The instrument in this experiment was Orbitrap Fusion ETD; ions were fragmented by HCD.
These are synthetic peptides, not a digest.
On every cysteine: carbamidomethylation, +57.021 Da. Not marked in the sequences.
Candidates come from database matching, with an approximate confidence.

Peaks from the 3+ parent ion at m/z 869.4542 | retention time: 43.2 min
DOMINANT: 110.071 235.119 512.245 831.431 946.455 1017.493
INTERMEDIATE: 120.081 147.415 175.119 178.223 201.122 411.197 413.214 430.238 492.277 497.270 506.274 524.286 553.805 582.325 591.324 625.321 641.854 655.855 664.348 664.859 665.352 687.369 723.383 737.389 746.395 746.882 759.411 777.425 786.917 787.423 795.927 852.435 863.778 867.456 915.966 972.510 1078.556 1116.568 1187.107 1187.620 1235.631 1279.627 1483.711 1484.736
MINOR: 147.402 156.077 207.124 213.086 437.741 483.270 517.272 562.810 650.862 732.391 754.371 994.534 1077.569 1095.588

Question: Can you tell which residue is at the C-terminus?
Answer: Arginine (R)

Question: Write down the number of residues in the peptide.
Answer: Residue count: 25.

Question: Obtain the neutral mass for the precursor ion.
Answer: 2605.341 Da [(m/z − 1.00728) × 3].

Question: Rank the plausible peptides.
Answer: {"HPSTLQLPHLGFYVANGSGLSPSAR": "99%"}

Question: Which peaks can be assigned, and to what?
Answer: immonium H at 110.071, immonium F at 120.081, y1 at 175.119, int LS at 201.122, a2 at 207.124, b2 at 235.119, y4-NH3 at 413.214, y4 at 430.238, b8^2 at 437.741, b9-H2O^2 at 497.270, b9^2 at 506.274, y5 at 517.272, b10-H2O^2 at 553.805, b10^2 at 562.810, b11-H2O^2 at 582.325, b11^2 at 591.324, b12-H2O^2 at 655.855, b6 at 664.348, b12^2 at 664.859, b12^2 isotope at 665.352, y7 at 687.369, b13-H2O^2 at 737.389, b13^2 at 746.395, b7-H2O at 759.411, b7 at 777.425, b14-H2O^2 at 786.917, b14-NH3^2 at 787.423, b14^2 at 795.927, y9 at 831.431, precursor-NH3^3 at 863.778

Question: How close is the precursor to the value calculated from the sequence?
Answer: The deviation from the calculated m/z of 869.4540 is +0.2 ppm.

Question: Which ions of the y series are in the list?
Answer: y1, y4, y5, y7 and y9.

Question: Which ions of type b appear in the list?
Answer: b2, b6, b7, b8, b9, b10, b11, b12, b13 and b14.

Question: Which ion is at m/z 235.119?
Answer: The peak at m/z 235.119 is the ion b2, which here means the first 2 residues (HP), charge 1+.